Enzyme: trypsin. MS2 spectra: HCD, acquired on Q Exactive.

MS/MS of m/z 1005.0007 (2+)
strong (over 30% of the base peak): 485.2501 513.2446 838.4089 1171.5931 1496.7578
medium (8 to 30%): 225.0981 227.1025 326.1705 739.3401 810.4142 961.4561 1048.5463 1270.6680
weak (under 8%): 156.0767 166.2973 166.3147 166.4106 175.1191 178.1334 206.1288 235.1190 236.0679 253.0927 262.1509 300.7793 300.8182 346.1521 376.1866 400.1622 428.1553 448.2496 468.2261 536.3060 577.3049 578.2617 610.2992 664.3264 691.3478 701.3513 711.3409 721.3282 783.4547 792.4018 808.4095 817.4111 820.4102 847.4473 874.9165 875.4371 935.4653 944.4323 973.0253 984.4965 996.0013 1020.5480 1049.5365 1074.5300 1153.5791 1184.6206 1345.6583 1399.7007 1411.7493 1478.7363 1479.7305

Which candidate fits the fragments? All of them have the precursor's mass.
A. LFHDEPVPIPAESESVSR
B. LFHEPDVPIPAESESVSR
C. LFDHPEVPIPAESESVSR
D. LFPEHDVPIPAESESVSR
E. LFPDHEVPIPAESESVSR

C, that is, LFDHPEVPIPAESESVSR.

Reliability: firm, 99%
Fragment assignments: y1+ 175.12; y2+ 262.15; y4+ 448.25; y6+ 664.33; y9+ 961.46; y10+ 1074.53; y11+ 1171.59; y12+ 1270.67; y13+ 1399.70; y14+ 1496.76; y15++ 817.41; y16++ 874.92; b3+ 376.19; b4+ 513.24; b5+ 610.30; b6+ 739.34; b7+ 838.41; b8+ 935.47; b9+ 1048.55; y9-NH3+ 944.43; y11-H2O+ 1153.58; y13-H2O++ 691.35; y14-H2O+ 1478.74; y14-NH3+ 1479.73; y15-H2O++ 808.41; b6-H2O+ 721.33; a4+ 485.25; a6+ 711.34; a7+ 810.41; a9+ 1020.55; precursor-H2O++ 996.00; internal-DH-CO 225.10; internal-PE 227.10; internal-HP 235.12; internal-DH 253.09; internal-PEV 326.17; internal-FDH 400.16; internal-PEVPI 536.31